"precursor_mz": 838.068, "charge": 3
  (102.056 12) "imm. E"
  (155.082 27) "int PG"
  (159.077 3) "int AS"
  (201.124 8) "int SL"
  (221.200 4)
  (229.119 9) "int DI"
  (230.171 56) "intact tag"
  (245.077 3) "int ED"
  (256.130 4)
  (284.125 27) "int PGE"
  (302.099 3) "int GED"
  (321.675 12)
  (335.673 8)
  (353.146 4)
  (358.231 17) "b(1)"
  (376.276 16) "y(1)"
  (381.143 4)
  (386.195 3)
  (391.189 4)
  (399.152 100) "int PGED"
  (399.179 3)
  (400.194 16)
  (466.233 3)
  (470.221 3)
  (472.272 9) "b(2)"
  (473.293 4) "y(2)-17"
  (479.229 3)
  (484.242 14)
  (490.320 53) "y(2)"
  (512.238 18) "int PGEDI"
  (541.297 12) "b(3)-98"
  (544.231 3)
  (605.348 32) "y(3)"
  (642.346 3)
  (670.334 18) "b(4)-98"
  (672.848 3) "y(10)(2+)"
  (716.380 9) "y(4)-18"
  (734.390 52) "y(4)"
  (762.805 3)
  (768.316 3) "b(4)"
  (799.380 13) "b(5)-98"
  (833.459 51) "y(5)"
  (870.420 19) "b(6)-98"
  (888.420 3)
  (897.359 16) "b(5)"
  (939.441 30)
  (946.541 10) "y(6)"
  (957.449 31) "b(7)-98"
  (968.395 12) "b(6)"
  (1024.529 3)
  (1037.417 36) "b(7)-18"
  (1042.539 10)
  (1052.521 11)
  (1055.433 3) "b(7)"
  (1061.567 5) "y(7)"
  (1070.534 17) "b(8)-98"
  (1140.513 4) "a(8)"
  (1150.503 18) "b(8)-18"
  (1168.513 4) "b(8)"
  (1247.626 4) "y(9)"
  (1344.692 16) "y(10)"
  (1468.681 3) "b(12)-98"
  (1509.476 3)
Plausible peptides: {"[+229.1629]-QNS[+79.9663]EEASLPGEDIVEDNK[+229.1629]": "99%"}
Modifications: a TMT 6/10/11-plex tag on the N-terminus, phosphorylation on S3 and a TMT 6/10/11-plex tag on K18; Explained intensity: 83%; Protein match: Potassium voltage-gated channel subfamily KQT member 2 (Kcnq2, Q9Z351); Protein positions: 477-494; Species: Mus musculus

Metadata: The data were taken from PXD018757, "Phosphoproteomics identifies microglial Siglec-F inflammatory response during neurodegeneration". Biological source: Mus musculus. Experimental condition: method: TMT labelled, phosphopeptide enrichment, LC-MS/MS. The digest was prepared with trypsin. Fragmentation = HCD.